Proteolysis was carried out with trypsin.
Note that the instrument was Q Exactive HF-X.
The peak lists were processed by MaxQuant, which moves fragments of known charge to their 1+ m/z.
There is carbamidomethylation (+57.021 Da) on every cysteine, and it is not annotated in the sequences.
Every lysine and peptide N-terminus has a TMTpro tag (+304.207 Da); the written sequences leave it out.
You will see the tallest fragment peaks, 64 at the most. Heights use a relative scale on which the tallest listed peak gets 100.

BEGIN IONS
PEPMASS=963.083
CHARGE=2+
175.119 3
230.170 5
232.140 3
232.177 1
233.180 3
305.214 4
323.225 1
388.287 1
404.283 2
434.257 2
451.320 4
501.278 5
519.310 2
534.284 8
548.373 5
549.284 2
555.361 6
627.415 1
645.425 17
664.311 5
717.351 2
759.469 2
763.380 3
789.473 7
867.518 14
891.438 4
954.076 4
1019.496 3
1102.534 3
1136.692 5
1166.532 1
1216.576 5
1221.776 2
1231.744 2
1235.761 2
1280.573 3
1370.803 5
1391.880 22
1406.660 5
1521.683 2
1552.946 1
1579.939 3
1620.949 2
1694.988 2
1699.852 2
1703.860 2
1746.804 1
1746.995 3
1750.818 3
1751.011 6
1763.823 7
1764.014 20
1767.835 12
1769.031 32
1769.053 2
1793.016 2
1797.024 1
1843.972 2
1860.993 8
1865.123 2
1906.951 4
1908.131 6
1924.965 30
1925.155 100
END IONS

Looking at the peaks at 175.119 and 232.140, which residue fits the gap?
Subtraction gives 57.021, which matches the residue mass of glycine (G) (57.021).

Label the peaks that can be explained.
- 175.119: y_1 +R
- 232.140: y_2 +G
- 555.361: y_5 +PII
- 789.473: y_7 +PH
- 1221.776: y_8 +K
- 1391.880: y_10 +GI
- 534.284: b_3 +GGD
- 1136.692: b_6 +GIK
- 1370.803: b_8 +PH
- 867.518: b_12-NH3^2+
- 954.076: parent-H2O^2+
- 1925.155: parent
- 305.214: whole tag

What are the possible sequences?
1) GGDGIKPHPIIGR, probability 99%